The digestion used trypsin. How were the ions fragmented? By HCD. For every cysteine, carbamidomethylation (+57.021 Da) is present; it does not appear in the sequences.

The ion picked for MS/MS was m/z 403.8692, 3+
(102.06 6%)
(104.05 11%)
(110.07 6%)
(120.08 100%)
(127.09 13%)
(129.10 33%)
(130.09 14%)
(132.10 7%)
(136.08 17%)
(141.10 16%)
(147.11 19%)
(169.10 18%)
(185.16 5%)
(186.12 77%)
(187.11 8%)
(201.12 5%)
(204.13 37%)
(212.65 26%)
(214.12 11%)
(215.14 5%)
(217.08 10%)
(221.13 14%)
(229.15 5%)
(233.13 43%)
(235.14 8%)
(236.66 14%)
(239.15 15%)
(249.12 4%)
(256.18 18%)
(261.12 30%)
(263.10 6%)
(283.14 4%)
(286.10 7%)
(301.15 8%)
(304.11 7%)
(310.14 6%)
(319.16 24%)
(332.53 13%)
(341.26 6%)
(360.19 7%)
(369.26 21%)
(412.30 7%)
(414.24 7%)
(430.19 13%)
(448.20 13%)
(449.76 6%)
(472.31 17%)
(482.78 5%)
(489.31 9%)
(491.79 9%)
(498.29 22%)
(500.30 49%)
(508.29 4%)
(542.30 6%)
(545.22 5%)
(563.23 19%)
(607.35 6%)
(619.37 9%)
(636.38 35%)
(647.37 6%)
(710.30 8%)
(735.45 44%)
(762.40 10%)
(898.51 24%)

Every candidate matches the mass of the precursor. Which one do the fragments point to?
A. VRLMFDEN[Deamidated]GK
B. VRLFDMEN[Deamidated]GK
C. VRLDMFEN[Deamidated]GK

It is A, VRLMFDEN[Deamidated]GK. How many b and y ions match? 11 for A, 7 for B and 7 for C.

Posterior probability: 99%
Labelled peaks: 102.06 is immonium E | 104.05 is immonium M | 120.08 is b2-NH3 2+ | 129.10 is y1-H2O | 130.09 is y1-NH3 | 147.11 is y1 | 186.12 is y2-H2O | 187.11 is y2-NH3 | 204.13 is y2 | 239.15 is b2-NH3 | 256.18 is b2 | 301.15 is y3-H2O | 319.16 is y3 | 341.26 is a3 | 369.26 is b3 | 430.19 is y4-H2O | 448.20 is y4 | 472.31 is a4 | 500.30 is b4 | 545.22 is y5-H2O | 563.23 is y5 | 619.37 is a5 | 647.37 is b5 | 710.30 is y6 | 762.40 is b6